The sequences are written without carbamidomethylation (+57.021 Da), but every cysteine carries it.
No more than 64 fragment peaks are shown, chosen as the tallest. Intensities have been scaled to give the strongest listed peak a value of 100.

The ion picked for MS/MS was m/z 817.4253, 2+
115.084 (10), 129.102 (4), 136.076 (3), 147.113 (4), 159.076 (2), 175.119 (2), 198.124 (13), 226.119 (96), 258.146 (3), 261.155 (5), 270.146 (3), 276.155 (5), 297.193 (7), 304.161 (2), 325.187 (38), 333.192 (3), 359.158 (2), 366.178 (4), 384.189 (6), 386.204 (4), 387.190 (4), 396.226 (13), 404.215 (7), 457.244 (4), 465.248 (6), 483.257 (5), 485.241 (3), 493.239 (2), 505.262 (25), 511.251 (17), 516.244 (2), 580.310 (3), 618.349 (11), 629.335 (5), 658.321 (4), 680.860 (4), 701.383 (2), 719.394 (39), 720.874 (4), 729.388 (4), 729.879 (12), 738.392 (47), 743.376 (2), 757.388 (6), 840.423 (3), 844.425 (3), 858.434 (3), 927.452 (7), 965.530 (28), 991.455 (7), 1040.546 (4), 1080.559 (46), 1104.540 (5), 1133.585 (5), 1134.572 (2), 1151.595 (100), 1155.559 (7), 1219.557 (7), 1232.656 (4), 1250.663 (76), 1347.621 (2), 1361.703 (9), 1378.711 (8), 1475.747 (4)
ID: SAPQVADFVTLTQEK (0.99)
Mods: none
Chemical formula: C72H116N18O25
Error: +0.1 ppm
Matched intensity: 85%
Protein: adenine phosphoribosyltransferase (SMACR_04987, A0A8S8ZF45)
Measured neutral mass: 1632.836 Da
Assignments: 129.10 [y1-H2O], 147.11 [y1], 159.08 [b2], 198.12 [int(PQ-CO)], 226.12 [int(PQ)], 258.15 [y2-H2O], 276.16 [y2], 325.19 [int(PQV)], 359.16 [int(TQE)], 366.18 [b4-H2O], 384.19 [b4], 386.20 [y3-H2O], 387.19 [y3-NH3], 396.23 [int(APQV)], 404.22 [y3], 465.25 [b5-H2O], 483.26 [b5], 505.26 [y4], 511.25 [int(PQVAD)], 618.35 [y5], 658.32 [int(PQVADF)], 680.86 [y12-H2O²⁺], 701.38 [y6-H2O], 719.39 [y6], 729.39 [y13-H2O²⁺], 729.88 [y13-NH3²⁺], 738.39 [y13²⁺], 965.53 [y8], 1080.56 [y9], 1133.59 [y10-H2O], 1134.57 [y10-NH3], 1151.60 [y10], 1232.66 [y11-H2O], 1250.66 [y11], 1361.70 [y12-NH3], 1378.71 [y12]

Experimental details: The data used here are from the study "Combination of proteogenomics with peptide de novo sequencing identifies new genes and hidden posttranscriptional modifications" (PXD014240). Species of origin: Sordaria macrospora. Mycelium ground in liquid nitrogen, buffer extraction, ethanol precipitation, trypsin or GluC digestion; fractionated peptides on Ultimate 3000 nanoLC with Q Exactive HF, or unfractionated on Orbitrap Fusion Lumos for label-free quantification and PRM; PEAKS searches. Conditions of this sample: strain: R19027 (wild type); genotype: wild type; genome: PRJNA391581; material: mycelium; time: 7 days; medium: BMM liquid medium; method: trypsin digestion, pH 8. Proteins were subjected to digestion with trypsin.